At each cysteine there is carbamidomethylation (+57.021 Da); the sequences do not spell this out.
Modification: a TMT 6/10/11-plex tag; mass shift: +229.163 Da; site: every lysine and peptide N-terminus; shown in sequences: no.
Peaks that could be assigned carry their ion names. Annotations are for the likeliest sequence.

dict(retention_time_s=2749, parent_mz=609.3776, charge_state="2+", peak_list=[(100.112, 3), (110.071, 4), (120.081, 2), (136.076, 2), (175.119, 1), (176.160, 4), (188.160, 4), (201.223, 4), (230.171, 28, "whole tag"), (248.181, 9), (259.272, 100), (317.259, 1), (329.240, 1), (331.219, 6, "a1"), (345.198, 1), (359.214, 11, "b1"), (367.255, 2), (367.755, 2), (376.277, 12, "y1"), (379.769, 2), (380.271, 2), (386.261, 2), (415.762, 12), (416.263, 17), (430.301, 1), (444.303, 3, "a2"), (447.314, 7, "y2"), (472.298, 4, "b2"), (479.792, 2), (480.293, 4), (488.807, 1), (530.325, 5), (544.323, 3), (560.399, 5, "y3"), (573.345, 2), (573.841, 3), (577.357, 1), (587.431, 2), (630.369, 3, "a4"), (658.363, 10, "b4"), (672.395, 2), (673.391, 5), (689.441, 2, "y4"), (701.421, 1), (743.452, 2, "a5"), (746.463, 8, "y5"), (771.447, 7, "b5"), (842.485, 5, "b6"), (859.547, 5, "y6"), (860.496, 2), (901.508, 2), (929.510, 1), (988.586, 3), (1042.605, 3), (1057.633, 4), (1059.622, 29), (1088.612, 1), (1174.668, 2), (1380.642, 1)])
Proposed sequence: EIGELAK (confidence 0.99)
Monoisotopic mass: 1216.7433 Da | Matched intensity: 32% | From protein: Dihydrolipoyllysine-residue succinyltransferase component of 2-oxoglutarate dehydrogenase complex (odhB, P16263) | Residues: 309-315 | Organism: Bacillus subtilis | Observed mass: 1216.741 Da | Stretches of unproven order: none

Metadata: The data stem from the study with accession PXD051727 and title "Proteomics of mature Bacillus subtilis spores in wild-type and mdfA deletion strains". Sample origin: Bacillus subtilis PY79. Conditions of this sample: strain: PY79; material: mature spores; extract: high pH reversed-phase peptide fraction; fraction: 4. The proteins were cleaved with trypsin. Spectra from Orbitrap Fusion.